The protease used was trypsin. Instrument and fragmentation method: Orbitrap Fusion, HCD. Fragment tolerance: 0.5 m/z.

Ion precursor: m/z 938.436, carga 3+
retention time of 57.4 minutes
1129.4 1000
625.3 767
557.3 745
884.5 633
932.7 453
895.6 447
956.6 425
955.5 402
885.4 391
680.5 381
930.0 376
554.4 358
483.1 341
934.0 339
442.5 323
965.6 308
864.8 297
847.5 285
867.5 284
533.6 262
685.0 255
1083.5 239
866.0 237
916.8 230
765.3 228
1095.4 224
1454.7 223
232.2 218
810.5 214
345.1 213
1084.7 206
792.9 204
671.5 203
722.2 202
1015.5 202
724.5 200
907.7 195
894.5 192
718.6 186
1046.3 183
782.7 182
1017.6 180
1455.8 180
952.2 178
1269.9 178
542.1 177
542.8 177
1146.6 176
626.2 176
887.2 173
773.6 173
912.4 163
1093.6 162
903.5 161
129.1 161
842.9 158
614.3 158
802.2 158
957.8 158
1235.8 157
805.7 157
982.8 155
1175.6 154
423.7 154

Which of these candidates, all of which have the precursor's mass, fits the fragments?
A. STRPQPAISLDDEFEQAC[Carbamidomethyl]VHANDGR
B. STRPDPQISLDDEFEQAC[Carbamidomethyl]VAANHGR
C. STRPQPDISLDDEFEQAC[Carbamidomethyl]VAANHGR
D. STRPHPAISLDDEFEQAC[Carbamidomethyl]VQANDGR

B

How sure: very strong
Annotated peaks:
- y2, 232.2
- y4, 483.1
- y5, 554.4
- b5, 557.3
- y6, 625.3
- y6 iso1, 626.2
- y12-H2O²⁺, 671.5
- y12²⁺, 680.5
- y7, 724.5
- b7-NH3, 765.3
- a8 or y8-NH3, 867.5
- y8, 884.5
- y8 iso1, 885.4
- b8, 895.6
- y16²⁺, 916.8
- b16²⁺, 930.0
- precursor-H2O³⁺, 932.7
- y9, 955.5
- b17-H2O²⁺, 956.6
- b17²⁺, 965.6
- y10, 1083.5
- y10 iso1, 1084.7
- b19²⁺ or b10, 1095.4
- y20²⁺, 1129.4
- b13, 1454.7
- b13 iso1, 1455.8